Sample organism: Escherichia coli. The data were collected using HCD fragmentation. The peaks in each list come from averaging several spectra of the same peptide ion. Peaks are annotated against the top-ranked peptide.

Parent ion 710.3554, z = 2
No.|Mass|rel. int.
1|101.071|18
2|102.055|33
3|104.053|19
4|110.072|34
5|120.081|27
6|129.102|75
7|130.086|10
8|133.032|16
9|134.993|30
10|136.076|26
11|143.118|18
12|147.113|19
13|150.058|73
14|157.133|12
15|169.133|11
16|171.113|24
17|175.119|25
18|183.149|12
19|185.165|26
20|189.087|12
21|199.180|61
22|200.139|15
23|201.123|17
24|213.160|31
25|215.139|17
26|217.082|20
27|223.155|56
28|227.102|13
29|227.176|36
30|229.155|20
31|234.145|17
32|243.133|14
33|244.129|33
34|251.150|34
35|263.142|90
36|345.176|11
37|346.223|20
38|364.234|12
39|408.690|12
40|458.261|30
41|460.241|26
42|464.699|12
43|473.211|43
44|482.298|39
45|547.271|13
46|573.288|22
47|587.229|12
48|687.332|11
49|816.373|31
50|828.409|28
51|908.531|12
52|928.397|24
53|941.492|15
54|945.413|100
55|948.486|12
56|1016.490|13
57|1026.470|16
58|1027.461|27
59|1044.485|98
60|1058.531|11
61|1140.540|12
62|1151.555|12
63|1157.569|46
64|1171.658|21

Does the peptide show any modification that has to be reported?
No.

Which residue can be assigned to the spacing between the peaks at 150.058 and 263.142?
The spacing of 113.084 matches leucine or isoleucine (L/I), whose residue mass is 113.084.

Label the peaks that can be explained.
y(1) +M = 150.058, y(2) +I = 263.142, b(2) +SE = 217.082, b(3) +K = 345.176, b(4) +I = 458.261, b(5) +D = 573.288, b(6) +N = 687.332, b(7) +E = 816.373, b(7)^2 = 408.690, b(8) +E = 945.413, b(8)^2 = 473.211, b(9) +V = 1044.485, b(10) +L = 1157.569, b(8)-NH3 = 928.397, b(8)-NH3^2 = 464.699, b(9)-H2O = 1026.470, b(9)-NH3 = 1027.461, b(10)-NH3 = 1140.540, a(2) = 189.087, a(9) = 1016.490, internal VL-CO = 185.165, internal LI-CO = 199.180, internal VL = 213.160, internal LI = 227.176, immonium E = 102.055, immonium M = 104.053

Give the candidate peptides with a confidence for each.
* SEKIDNEEVLIM (prob. 0.99)

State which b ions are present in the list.
b2, b3, b4, b5, b6, b7, b8, b9 and b10.

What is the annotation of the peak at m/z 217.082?
At m/z 217.082 the ion is b(2), which denotes the first 2 residues (SE), charge 1+.